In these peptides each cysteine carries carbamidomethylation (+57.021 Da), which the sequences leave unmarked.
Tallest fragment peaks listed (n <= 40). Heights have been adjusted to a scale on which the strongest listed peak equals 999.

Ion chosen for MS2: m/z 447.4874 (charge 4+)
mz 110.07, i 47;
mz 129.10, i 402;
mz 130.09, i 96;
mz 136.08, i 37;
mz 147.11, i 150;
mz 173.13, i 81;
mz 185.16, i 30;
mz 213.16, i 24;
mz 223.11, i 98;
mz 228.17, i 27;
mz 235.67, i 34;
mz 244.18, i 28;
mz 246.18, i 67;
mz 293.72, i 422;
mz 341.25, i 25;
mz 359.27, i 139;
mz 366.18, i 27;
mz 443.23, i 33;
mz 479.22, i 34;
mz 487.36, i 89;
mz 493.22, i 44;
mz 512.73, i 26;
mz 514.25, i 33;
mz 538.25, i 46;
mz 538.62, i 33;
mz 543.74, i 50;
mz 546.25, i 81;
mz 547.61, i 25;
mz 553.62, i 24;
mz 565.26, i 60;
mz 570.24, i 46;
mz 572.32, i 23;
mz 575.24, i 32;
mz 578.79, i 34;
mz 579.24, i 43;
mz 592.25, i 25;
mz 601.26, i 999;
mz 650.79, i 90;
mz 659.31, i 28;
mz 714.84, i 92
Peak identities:
* 147.11 = y1 +K
* 246.18 = y2 +V
* 359.27 = y3 +I
* 487.36 = y4 +K
* 244.18 = y4^2
* 293.72 = y5^2 +V
* 575.24 = b5
* 366.18 = b6^2 +R
* 479.22 = b8^2 +PE
* 543.74 = b9^2 +E
* 601.26 = b10^2 +D
* 650.79 = b11^2 +V
* 714.84 = b12^2 +K
* 547.61 = b14^3 +IV
* 129.10 = y1-18
* 130.09 = y1-17
* 228.17 = y2-18
* 341.25 = y3-18
* 235.67 = y4-17^2
* 592.25 = b10-18^2
* 443.23 = precursor-17^4
* 185.16 = int IV-28
* 213.16 = int IV
* 570.24 = int PEEDV
Sequence: TDRSDRPEEDVKIVK
Estimated confidence: 0.99
Chemical formula: C74H127N23O28
Explained intensity: 80%
Precursor neutral mass: 1785.920 Da

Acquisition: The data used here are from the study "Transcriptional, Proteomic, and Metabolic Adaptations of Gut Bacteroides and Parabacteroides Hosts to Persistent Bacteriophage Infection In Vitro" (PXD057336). Proteins were proteolysed with trypsin. How were the spectra acquired? On Orbitrap Exploris 480, using HCD.